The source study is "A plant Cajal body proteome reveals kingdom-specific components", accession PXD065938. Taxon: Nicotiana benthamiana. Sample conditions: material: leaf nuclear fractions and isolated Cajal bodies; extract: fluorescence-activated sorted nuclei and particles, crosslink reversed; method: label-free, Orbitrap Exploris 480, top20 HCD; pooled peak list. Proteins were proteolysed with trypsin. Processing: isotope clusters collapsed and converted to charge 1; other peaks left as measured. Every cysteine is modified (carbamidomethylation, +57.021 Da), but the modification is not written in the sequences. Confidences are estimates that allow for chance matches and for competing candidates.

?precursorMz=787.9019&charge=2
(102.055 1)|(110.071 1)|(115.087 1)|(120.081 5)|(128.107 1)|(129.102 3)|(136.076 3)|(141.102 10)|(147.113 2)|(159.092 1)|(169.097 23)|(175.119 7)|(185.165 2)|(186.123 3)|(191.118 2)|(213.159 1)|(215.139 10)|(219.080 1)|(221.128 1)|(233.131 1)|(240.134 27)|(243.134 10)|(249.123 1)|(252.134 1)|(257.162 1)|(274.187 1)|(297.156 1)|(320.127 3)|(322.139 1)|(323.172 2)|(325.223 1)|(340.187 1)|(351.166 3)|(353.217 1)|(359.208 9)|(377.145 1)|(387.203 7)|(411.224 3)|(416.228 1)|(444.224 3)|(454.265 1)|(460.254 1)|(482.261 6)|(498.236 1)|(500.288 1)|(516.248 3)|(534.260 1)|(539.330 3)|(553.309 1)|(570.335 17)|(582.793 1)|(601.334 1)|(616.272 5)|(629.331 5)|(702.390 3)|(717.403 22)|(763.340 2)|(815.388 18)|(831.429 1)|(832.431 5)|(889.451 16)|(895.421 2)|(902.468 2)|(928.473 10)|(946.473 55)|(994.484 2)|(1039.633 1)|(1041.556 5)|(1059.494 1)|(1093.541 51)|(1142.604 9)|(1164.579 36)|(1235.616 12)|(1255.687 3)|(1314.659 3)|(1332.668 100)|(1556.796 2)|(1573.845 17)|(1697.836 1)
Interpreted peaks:
y1 175.119
y2 274.187
y5 570.335
y6 717.403
y7 832.431
y8 889.451
y9 946.473
y10 1093.541
y11 1164.579
y11 2+ 582.793
y12 1235.616
y13 1332.668
b2 243.134
b3 340.187
b4 411.224
b5 482.261
b6 629.331
y2-NH3 257.162
y5-NH3 553.309
y13-H2O 1314.659
a2 215.139
a5 454.265
a6 601.334
PA-CO internal 141.102
PA internal 169.097
PAA internal 240.134
PAQ internal 297.156
FGGD internal 377.145
PAAF internal 387.203
FPAQ internal 444.224
imm E 102.055
imm F 120.081
Peptide candidates:
- LEPAAFGGDFPAQVR (99%)
PTMs: none
Error: +0.2 ppm
Explained intensity: 76%
Bond coverage: 11 of 14
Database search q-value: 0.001